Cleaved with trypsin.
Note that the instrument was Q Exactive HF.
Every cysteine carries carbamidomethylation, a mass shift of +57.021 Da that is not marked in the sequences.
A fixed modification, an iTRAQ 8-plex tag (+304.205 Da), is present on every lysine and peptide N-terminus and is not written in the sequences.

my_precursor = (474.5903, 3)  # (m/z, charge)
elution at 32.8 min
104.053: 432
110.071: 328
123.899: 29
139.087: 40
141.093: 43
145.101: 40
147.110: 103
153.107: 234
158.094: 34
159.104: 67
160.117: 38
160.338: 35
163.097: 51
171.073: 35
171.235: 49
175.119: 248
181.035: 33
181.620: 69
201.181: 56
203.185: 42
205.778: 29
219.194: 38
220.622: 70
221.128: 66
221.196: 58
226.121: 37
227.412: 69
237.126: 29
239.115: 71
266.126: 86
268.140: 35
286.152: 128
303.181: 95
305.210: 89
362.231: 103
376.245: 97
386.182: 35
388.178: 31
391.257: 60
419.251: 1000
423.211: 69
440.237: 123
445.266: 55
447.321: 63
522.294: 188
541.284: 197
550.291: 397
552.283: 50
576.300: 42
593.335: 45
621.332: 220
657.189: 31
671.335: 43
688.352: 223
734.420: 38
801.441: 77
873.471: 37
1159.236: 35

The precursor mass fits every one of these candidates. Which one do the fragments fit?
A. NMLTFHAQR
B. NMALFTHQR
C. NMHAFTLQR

B fits best. Per candidate, the matched b and y ions number 4 for A, 11 for B and 4 for C.

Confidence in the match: confident
Peak labels:
b1 419.251
imm. M 104.053
b2 550.291
imm. H 110.071
y1 175.119
y5 688.352
b3 621.332
y4 541.284
a2 522.294
y2-NH3 286.152
y3 440.237
y2 303.181
intact tag 305.210
int. HQ 266.126
y6 801.441
int. TH 239.115
y3++ 220.622
y3-NH3 423.211
a1 391.257
a3 593.335
y5-NH3 671.335
b4 734.420
int. FTH 386.182
y1-NH3 158.094